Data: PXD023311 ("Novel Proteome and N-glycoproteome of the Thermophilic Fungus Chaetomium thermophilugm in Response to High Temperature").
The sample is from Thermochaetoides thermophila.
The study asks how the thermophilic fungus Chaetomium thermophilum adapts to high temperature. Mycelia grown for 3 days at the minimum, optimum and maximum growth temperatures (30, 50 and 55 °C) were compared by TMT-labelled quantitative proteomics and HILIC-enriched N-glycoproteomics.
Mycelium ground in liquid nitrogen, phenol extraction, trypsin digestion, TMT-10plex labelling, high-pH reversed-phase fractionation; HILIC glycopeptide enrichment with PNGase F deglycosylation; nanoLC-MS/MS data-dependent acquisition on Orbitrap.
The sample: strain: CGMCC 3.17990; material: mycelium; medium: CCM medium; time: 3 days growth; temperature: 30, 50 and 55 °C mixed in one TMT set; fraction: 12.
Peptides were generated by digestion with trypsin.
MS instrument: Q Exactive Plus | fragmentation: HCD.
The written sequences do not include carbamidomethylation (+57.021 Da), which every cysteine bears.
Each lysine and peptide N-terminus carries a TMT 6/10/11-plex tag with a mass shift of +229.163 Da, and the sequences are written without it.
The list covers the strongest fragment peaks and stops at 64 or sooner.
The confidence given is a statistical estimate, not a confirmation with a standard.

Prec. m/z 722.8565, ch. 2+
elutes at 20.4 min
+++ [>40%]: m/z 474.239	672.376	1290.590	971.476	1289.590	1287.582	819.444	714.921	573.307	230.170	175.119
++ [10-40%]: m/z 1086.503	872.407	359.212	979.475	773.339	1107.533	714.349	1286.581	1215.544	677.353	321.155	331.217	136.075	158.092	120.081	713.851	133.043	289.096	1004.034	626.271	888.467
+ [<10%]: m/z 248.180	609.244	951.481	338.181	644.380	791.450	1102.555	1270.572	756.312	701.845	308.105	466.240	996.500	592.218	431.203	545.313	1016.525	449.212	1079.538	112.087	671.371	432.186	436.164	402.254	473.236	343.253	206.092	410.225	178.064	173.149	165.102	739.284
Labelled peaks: y(1) 175.119; y(2) 338.181; y(3) 466.240; y(4) 626.271; y(5) 773.339; y(6) 872.407; y(7) 971.476; y(8) 1086.503; b(1) 359.212; b(2) 474.239; b(3) 573.307; b(4) 672.376; b(5) 819.444; b(6) 979.475; b(7) 1107.533; y(1)-NH3 158.092; y(2)-NH3 321.155; y(3)-NH3 449.212; y(4)-NH3 609.244; y(5)-NH3 756.312; a(1) 331.217; a(3) 545.313; a(4) 644.380; a(5) 791.450; a(6) 951.481; a(7) 1079.538; parent-H2O 2+ 713.851; parent-NH3 2+ 714.349; CQ internal 289.096; FC internal 308.105; FCQ internal 436.164; immonium R-NH3 112.087; immonium F 120.081; immonium C(cam) 133.043; immonium Y 136.075; intact tag 230.170
Peptide: EDVVFCQYR
Posterior probability: 99%
PTMs: only the fixed ones; Chemical formula: C61[13C]4H98N15[15N]O19S; Calculated monoisotopic mass: 1443.7019 Da; Mass error: -2.4 ppm; Bonds covered: 8 of 8; Protein match: 2-oxoisovalerate dehydrogenase subunit alpha (CTHT_0043530, G0S8V2); Species: Chaetomium thermophilum; Residues the ladder does not order: none